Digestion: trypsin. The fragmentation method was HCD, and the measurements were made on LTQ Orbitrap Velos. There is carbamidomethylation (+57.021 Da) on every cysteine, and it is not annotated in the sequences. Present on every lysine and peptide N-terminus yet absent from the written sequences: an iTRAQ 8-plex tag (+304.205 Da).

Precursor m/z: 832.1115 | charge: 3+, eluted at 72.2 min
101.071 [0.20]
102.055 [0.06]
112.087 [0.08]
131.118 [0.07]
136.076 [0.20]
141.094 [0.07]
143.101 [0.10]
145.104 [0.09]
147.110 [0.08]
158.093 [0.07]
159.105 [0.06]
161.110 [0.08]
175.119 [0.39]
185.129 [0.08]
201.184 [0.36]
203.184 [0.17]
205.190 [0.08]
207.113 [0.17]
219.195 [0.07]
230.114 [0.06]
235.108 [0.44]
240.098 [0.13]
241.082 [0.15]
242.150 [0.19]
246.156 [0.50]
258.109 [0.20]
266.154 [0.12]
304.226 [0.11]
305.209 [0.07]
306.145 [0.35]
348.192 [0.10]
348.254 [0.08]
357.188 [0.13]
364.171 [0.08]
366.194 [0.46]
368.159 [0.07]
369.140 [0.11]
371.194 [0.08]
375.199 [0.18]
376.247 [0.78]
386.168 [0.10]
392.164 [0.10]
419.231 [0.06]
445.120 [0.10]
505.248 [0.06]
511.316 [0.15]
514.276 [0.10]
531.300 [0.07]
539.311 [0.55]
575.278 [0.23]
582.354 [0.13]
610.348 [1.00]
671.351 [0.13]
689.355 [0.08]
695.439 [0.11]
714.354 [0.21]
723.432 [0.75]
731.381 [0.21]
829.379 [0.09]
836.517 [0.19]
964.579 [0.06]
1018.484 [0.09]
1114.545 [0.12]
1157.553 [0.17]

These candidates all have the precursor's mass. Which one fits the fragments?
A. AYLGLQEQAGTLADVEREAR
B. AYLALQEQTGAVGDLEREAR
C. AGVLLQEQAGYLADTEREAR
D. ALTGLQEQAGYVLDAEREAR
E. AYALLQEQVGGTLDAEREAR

Choice E (AYALLQEQVGGTLDAEREAR).

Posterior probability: 99%
Fragment assignments:
610.348,b3
376.247,b1
723.432,b4
539.311,b2
246.156,y2
366.194,y6 2+
235.108,internal YA
175.119,y1
714.354,y6-NH3
731.381,y6
136.076,imm Y
101.071,imm Q
258.109,internal QE
836.517,b5
242.150,internal LQ
375.199,y3
1157.553,y11-NH3
207.113,internal YA-CO
511.316,a2
582.354,a3
240.098,internal QE-H2O
357.188,y3-H2O
266.154,y4 2+
695.439,a4
514.276,y4-NH3
348.192,internal YAL
386.168,internal QEQ
829.379,y7-NH3
112.087,imm R-NH3
185.129,internal AL
348.254,a1
371.194,internal LQE
368.159,internal QEQ-H2O
158.093,y1-NH3
305.209,tag ion
531.300,y4
230.114,internal QE-CO
964.579,b6
102.055,imm E